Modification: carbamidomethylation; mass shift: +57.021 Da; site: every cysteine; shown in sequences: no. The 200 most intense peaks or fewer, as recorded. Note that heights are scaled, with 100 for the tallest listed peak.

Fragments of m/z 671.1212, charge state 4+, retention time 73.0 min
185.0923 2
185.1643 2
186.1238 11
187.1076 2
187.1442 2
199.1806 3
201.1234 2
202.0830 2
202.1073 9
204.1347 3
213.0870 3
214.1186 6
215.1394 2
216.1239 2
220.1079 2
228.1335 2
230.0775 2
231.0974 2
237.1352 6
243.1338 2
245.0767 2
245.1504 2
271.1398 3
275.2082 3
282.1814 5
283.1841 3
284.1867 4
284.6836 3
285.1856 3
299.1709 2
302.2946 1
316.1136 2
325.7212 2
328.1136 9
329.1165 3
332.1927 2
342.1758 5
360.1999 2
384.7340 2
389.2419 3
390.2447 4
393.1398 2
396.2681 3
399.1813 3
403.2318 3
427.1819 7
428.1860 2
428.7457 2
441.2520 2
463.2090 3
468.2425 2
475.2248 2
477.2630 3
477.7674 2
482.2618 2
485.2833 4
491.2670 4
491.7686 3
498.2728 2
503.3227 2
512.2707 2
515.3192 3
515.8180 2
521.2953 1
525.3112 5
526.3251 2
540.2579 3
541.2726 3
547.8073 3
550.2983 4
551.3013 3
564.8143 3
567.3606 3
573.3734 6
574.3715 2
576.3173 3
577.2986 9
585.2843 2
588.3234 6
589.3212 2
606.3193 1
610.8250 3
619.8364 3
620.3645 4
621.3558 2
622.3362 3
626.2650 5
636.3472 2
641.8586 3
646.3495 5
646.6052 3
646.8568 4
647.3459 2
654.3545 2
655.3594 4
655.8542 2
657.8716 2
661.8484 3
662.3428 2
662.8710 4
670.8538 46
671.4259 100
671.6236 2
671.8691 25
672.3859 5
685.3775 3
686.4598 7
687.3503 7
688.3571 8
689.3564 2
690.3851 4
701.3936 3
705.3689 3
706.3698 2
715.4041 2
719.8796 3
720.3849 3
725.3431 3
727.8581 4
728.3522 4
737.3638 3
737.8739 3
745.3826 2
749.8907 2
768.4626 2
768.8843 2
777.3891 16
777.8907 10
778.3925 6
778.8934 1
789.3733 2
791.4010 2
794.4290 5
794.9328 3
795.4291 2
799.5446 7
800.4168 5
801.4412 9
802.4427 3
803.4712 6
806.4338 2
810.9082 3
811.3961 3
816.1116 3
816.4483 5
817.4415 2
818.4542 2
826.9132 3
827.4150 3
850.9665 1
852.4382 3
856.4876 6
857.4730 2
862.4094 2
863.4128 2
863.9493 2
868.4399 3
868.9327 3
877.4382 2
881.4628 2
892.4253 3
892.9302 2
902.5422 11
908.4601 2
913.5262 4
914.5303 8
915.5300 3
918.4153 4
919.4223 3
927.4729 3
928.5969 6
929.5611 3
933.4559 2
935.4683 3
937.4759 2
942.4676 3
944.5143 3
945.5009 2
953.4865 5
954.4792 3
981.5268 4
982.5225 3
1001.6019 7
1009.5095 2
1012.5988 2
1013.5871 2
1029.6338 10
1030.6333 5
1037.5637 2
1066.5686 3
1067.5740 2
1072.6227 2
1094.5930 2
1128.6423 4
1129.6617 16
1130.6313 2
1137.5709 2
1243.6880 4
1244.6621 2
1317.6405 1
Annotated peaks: 237.1352 b2, 275.2082 y2, 299.1709 INA internal, 316.1136 AED internal, 482.2618 b8-18(2+), 491.2670 b8(2+), 491.7686 b8(2+) M+1, 515.3192 y9(2+), 515.8180 y9(2+) M+1, 521.2953 b4, 547.8073 b9(2+), 573.3734 y5, 574.3715 y5 M+1, 576.3173 b10(2+), 610.8250 b11-18(2+), 619.8364 b11(2+), 620.3645 b5, 646.3495 b12-18(2+), 646.8568 b12-18(2+) M+1, 655.3594 b12(2+), 686.4598 y6, 719.8796 b13(2+), 720.3849 b13(2+) M+1, 768.8843 b14-17(2+), 777.3891 b14(2+), 777.8907 b14(2+) M+1, 778.3925 b14(2+) M+2, 778.8934 b14(2+) M+3, 794.4290 y15(2+), 794.9328 y15(2+) M+1, 795.4291 y15(2+) M+2, 799.5446 y7, 801.4412 b7-17, 802.4427 b7-17 M+1, 818.4542 b7, 826.9132 b15(2+), 827.4150 b15(2+) M+1, 850.9665 y16(2+), 868.4399 b16-18(2+), 877.4382 b16(2+), 928.5969 y8, 933.4559 b17-17(2+), 981.5268 b8, 982.5225 b8 M+1, 1012.5988 y9-17, 1029.6338 y9, 1030.6333 y9 M+1, 1094.5930 b9
Best hit: VHQRVPTYLGSAEDVTELINALKK
Reliability: near certain, 99%
Modified residues: none
Calculated monoisotopic mass: 2680.4548 Da
Precursor error: +0.3 ppm
Explained intensity: 23%
Backbone bonds with an ion: 17 of 23
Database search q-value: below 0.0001
From protein: fructose-bisphosphatase (FBP, D8LLS2)
Location: 379-402
Observed mass: 2680.456 Da

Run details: This one is from Ectocarpus siliculosus. The sample: strain: Ec32; material: histones from isolated nuclei; extract: acid-extracted histones, SDS-PAGE gel band, protease digest. Digested with trypsin. Acquisition details: instrument Q Exactive HF-X, fragmentation HCD.